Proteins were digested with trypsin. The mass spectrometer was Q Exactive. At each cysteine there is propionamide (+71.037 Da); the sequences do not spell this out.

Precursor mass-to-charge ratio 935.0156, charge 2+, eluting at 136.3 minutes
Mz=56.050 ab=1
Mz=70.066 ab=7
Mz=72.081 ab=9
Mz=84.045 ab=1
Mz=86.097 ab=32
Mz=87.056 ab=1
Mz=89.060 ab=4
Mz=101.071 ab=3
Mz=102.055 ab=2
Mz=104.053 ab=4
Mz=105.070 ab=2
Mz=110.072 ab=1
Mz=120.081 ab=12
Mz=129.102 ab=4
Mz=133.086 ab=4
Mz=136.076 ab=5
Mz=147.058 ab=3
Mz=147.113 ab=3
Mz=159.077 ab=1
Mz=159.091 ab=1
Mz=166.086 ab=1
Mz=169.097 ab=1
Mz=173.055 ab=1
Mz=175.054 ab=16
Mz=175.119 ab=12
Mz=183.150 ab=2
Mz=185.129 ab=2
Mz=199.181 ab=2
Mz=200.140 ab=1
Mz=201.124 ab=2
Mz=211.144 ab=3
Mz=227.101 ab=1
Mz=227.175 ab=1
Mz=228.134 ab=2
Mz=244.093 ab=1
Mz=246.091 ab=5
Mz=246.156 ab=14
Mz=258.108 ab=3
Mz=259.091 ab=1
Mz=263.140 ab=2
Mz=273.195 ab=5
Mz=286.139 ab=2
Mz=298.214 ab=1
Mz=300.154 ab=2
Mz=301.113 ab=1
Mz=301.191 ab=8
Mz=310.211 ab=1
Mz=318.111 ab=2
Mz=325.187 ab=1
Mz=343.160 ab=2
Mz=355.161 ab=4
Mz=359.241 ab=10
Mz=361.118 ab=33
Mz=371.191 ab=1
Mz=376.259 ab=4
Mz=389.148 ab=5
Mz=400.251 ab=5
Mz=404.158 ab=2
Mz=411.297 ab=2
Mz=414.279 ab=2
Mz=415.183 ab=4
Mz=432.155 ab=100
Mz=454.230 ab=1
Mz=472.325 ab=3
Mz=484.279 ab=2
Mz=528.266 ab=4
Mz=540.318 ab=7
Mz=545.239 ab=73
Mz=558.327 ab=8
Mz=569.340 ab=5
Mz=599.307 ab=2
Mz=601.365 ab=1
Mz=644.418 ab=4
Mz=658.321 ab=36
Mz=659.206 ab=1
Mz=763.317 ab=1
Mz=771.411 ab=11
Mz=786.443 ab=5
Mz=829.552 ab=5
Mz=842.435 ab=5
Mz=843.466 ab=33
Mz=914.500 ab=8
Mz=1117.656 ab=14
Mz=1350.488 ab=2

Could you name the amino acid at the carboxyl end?
It is arginine (R).

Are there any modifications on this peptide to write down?
Yes. On the peptide: carbamylation on the N-terminus.

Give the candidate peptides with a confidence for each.
(carb)-MADAIILAIAGGQELLAR
Confidence: good, 90%
Could also be: n/a

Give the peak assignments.
b4 = 432.155 | b5 = 545.239 | b6 = 658.321 | y8 = 843.466 | b3 = 361.118 | imm L/I = 86.097 | b1 = 175.054 | y2 = 246.156 | y1 = 175.119 | b7 = 771.411 | y3 = 359.241 | y9 = 914.500 | y7 = 786.443 | b8 = 842.435 | b2 = 246.091 | imm M = 104.053 | a1 = 147.058 | y4 = 472.325 | internal QE = 258.108 | imm Q = 101.071 | internal AI = 185.129 | a4 = 404.158 | imm E = 102.055 | internal QELL = 484.279 | internal DAI = 300.154 | internal II-CO = 199.181 | internal AIIL = 411.297 | internal QEL = 371.191 | y5 = 601.365 | internal II = 227.175 | internal AII = 298.214 | imm E-H2O = 84.045

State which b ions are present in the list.
b1, b2, b3, b4, b5, b6, b7 and b8.